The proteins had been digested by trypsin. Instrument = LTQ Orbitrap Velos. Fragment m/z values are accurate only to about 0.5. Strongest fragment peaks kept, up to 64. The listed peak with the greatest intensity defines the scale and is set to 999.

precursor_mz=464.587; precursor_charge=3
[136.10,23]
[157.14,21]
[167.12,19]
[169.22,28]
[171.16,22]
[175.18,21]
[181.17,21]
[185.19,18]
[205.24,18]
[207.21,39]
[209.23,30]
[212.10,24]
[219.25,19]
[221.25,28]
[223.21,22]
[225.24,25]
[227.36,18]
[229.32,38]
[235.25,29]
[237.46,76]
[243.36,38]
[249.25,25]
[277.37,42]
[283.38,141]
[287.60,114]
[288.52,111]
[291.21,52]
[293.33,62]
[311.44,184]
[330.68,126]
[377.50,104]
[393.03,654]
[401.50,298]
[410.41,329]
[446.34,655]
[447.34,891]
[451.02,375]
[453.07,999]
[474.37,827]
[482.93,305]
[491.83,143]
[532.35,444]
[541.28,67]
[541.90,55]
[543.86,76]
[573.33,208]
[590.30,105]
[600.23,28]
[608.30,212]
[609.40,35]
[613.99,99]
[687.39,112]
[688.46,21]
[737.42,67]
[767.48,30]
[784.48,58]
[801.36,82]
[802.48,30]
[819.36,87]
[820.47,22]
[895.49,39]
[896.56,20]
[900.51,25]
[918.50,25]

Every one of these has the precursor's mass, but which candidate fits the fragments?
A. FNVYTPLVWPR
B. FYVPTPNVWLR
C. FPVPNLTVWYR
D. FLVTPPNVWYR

Option B.

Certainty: 0.99
Ions assigned: 474.37 y(3); 393.03 y(6)++; 532.35 y(9)-H2O++; 451.02 b(8)-H2O++; 410.41 b(7)++ or b(3); 482.93 y(8)-H2O++; 401.50 b(7)-H2O++; 608.30 b(5); 573.33 y(4); 491.83 y(8)++; 283.38 a(2); 287.60 y(4)++; 687.39 y(5); 590.30 b(5)-H2O; 613.99 y(10)-H2O++; 819.36 b(7); 801.36 b(7)-H2O; 541.28 y(9)++; 784.48 y(6); 802.48 b(7)-H2O iso1; 918.50 b(8); 900.51 b(8)-H2O; 136.10 Y immonium; 820.47 b(7) iso1; 157.14 y(1)-H2O; 688.46 y(5) iso1; 175.18 y(1)